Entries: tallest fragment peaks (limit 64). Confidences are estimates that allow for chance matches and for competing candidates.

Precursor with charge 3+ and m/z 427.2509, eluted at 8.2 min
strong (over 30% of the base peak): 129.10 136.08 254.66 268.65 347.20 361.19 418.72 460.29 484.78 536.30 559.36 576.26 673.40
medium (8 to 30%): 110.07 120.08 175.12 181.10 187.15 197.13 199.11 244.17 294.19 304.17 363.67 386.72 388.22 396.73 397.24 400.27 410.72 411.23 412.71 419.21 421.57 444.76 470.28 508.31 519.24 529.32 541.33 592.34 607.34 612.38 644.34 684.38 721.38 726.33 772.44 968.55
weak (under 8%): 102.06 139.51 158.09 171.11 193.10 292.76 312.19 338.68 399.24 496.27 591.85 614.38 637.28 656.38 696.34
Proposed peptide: LREHANVLATR
Confidence in the match: confident
Modifications: none | Elemental formula: C54H94N20O16 | Monoisotopic mass: 1278.7157 Da | Error: +11.9 ppm | Explained intensity: 40% | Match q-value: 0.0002 | Source protein: 1-(5-phosphoribosyl)-5-amino-4-imidazole-carboxylate carboxylase (C3Y92_07460, A0A4P6HQ79) | Position in protein: 72-82 | Stretches of unproven order: L1-E3, A9-T10
Ion assignments: 361.19 b6(2+), 460.29 y4, 347.20 y3, 268.65 b4(2+), 536.30 b4, 673.40 y6, 559.36 y5, 304.17 b5(2+), 175.12 y1, 721.38 b6, 110.07 H immonium, 421.57 parent-NH3(3+), 607.34 b5, 410.72 b7(2+), 399.24 b3, 656.38 y6-NH3, 102.06 E immonium, 158.09 y1-NH3

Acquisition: The sample: material: cells; genotype: wild type; treatment: electron donor: ethanol; dose: 20 mM; medium: sulfate basal medium with cobalt and vitamin B12; time: mid-exponential phase. Digested with trypsin. The measurements used Orbitrap Exploris 480 as the mass spectrometer and HCD for fragmentation.